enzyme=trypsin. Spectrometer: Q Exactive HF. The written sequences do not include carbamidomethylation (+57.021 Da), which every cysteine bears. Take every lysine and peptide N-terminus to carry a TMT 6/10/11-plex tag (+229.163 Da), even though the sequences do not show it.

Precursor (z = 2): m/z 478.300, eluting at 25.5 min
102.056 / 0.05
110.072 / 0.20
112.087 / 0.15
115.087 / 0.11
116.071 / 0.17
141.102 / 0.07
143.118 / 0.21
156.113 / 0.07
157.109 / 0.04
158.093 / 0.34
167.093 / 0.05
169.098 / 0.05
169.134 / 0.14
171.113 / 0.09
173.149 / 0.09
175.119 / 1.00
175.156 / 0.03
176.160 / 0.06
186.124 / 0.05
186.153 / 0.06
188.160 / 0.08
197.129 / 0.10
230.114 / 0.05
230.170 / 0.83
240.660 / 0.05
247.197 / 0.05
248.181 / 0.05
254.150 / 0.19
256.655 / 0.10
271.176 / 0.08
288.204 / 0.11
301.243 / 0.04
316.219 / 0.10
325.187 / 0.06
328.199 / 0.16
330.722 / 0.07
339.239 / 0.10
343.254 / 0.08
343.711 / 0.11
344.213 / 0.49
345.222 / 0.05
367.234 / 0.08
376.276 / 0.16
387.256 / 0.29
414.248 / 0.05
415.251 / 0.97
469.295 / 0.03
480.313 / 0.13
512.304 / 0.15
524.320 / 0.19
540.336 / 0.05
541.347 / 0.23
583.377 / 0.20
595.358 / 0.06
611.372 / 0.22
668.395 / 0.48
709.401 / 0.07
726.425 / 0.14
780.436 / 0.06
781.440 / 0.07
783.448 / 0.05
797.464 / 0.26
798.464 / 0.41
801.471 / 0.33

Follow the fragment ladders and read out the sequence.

Charge 2+ and m/z 478.300 put the neutral mass of the precursor at 954.585 Da.

In the y series, reading runs from the C-terminus and begins at water plus a proton (19.018):
y1 175.119: +156.101 = R
y2 288.204: +113.085 = L/I
y3 345.222: +57.018 = G
y5 541.347: +196.125 = possibly P + V (order not shown)
Taking the last y ion from MH+ leaves 414.25 = possibly A + N, or G + Q, after taking off the terminal +229.16 (order not shown)

b ladder (N-terminus first), start = proton (1.007):
b1 344.213: +343.206 = N with the terminal +229.16
b2 415.251: +71.038 = A
b3 512.304: +97.053 = P
b4 611.372: +99.068 = V
b5 668.395: +57.023 = G
Step from the last b ion to MH+ less water: 269.19 = possibly L/I + R (order not shown)

The peptide matched here is NAPVGIR; its mass is calculated as 954.581 Da. Caveat: nothing in these steps tells L from I.

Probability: 0.99
Peak annotations:
- y1, 175.119
- y2, 288.204
- y3, 345.222
- y5, 541.347
- y5^2, 271.176
- b1, 344.213
- b2, 415.251
- b3, 512.304
- b4, 611.372
- b5, 668.395
- y1-H2O, 157.109
- y1-NH3, 158.093
- y3-NH3, 328.199
- y5-NH3, 524.320
- y6-NH3, 595.358
- a1, 316.219
- a2, 387.256
- a4, 583.377
- precursor-H2O^2, 469.295
- int(AP-CO), 141.102
- int(GI-CO), 143.118
- int(AP), 169.098
- int(PV-CO), 169.134
- int(GI), 171.113
- int(PV), 197.129
- int(PVG), 254.150
- int(APVG), 325.187
- int(PVGI), 367.234
- immonium R-NH3, 112.087
- intact tag, 230.170